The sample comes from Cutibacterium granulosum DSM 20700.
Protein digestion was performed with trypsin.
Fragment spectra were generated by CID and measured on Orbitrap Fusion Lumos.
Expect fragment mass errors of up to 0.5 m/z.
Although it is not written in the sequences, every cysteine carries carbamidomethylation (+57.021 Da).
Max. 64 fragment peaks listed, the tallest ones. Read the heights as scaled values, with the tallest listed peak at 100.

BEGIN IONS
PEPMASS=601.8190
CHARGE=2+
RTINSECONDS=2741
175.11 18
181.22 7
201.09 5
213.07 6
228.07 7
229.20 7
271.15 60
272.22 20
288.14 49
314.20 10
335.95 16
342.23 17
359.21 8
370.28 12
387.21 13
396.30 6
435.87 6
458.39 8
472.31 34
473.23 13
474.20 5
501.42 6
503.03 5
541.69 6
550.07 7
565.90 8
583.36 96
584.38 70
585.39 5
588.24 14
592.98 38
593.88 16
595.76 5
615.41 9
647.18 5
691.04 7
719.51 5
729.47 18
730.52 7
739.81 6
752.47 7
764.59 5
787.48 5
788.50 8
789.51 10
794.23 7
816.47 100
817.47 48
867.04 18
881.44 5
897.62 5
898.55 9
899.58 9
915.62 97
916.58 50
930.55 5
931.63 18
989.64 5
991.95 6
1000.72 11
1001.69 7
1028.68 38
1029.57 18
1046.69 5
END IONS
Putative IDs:
1. MRVPMNWLR (99%)
Formula: C53H87N17O11S2
Theoretical neutral mass: 1201.6212 Da
Bond coverage: 6 of 8
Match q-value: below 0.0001
From protein: Phenylalanine--tRNA ligase beta subunit (pheT, U1GEQ8)
Location: 1-9
Organism: Cutibacterium granulosum
Measured neutral mass: 1201.623 Da
Peak labels:
816.47,y6
915.62,y7
271.15,b2-NH3 or y2-NH3
916.58,y7 iso1
288.14,y2 or b2
817.47,y6 iso1
592.98,precursor-H2O²⁺
1028.68,b8
1029.57,b8 iso1
175.11,y1
729.47,b6
588.24,y4
387.21,b3
370.28,b3-NH3
615.41,b5
898.55,y7-NH3 or b7-NH3
359.21,a3
730.52,b6 iso1
719.51,y5